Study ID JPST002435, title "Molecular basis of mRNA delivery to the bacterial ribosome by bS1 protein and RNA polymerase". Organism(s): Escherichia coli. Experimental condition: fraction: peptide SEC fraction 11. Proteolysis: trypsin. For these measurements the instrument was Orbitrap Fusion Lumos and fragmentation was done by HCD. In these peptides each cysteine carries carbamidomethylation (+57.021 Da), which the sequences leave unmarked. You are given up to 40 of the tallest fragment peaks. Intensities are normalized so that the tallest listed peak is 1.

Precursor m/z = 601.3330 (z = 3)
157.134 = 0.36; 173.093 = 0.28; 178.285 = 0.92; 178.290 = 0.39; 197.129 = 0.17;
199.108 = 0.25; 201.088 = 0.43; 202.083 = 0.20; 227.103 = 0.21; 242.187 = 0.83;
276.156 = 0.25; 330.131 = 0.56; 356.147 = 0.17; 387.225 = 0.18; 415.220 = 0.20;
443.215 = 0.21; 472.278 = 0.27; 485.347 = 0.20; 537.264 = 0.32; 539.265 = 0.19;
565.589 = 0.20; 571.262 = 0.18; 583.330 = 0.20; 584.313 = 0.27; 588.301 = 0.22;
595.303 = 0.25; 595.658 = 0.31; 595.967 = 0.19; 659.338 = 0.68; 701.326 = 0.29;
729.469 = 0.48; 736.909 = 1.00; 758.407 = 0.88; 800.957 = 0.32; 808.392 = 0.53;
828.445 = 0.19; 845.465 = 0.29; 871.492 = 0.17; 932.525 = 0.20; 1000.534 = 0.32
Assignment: SNKPFHYQAPFPLKK
Est. probability: 90%
Formula: C87H128N22O20 | Mass error: +5.3 ppm | Backbone bonds with an ion: 5 of 14 | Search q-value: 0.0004 | Source protein: Fumarate hydratase class I, aerobic (fumA, Q8X4P8) | Observed mass: 1800.977 Da | Order not shown by the fragments: S1-N2, P4-A9, P10-F11, P12-K14
Peaks accounted for: 202.083 -> b2; 485.347 -> y4; 537.264 -> b9²⁺; 595.658 -> prec-NH3³⁺; 729.469 -> y6; 736.909 -> y12²⁺; 800.957 -> y13²⁺; 828.445 -> b14²⁺